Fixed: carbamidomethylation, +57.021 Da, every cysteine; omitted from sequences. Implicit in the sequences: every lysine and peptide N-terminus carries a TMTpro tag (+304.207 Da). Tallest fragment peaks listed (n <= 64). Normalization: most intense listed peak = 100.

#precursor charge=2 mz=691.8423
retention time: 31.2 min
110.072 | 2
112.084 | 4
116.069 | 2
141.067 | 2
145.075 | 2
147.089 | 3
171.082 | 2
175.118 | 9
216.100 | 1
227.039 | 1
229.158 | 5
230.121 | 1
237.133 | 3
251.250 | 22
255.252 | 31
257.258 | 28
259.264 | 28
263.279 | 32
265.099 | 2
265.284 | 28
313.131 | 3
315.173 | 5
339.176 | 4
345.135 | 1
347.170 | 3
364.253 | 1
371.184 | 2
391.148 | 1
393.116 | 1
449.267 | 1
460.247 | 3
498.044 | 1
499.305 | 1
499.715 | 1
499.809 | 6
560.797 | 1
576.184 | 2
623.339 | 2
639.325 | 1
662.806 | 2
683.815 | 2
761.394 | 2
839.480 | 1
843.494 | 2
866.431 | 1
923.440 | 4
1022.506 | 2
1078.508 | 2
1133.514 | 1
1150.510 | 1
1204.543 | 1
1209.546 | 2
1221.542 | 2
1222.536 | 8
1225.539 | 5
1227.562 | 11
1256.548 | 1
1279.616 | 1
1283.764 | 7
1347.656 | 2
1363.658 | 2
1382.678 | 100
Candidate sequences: {"GSSSGAGDVADR": 0.90}
Molecular formula: C48[13C]7H92N16[15N]2O23
Monoisotopic mass: 1381.6758 Da
Precursor mass error: -4.2 ppm
Share of listed intensity explained: 29%
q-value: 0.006
Residues the ladder does not order: G1-S2, G5-D8, A10-D11
Fragment ions: 175.118: y1, 449.267: b2, 460.247: y4, 623.339: b4, 923.440: b8, 1022.506: b9, 1382.678: parent

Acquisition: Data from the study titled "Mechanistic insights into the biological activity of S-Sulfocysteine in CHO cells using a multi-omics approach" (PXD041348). Organism: Cricetulus griseus. Experimental condition: run type: fraction series; strain: CHO-K1 GS; material: cells; extract: tryptic peptides, high pH reversed-phase fraction; fraction: fraction 1. Proteins were cut into peptides with trypsin. Which instrument? timsTOF Pro.